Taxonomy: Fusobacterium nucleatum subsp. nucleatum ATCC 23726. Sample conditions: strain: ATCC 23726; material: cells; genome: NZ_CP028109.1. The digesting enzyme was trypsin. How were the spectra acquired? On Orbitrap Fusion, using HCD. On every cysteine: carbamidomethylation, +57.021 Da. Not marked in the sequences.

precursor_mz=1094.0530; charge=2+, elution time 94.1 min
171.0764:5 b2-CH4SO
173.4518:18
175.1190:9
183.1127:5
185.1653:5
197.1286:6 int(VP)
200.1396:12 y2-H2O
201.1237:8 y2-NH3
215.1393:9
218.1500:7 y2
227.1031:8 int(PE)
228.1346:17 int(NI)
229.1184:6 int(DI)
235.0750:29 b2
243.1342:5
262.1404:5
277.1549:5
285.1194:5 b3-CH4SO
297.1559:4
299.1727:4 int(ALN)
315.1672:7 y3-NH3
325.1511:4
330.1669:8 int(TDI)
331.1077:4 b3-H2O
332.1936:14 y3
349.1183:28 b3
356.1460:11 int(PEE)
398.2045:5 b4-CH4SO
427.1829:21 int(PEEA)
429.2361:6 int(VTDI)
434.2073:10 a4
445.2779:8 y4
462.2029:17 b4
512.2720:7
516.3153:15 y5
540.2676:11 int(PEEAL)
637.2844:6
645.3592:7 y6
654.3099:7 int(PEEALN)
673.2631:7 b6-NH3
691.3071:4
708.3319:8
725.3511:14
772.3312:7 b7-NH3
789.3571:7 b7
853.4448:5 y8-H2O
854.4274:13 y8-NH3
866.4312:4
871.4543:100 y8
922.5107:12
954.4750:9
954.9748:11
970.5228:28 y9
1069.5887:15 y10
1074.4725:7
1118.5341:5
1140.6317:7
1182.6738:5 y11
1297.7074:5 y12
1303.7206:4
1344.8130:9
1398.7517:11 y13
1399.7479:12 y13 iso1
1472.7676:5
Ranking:
#1 M(+15.99)SNINNVTDIVVPEEALNAK	0.99
Molecular formula: C92H155N25O34S; Monoisotopic mass: 2186.0889 Da; Share of listed intensity explained: 74%; Cleavages seen: 14 of 19; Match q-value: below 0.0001; Neutral mass: 2186.091 Da; Residues the ladder does not order: M1-S2, N5-V7, P13-E14, A19-K20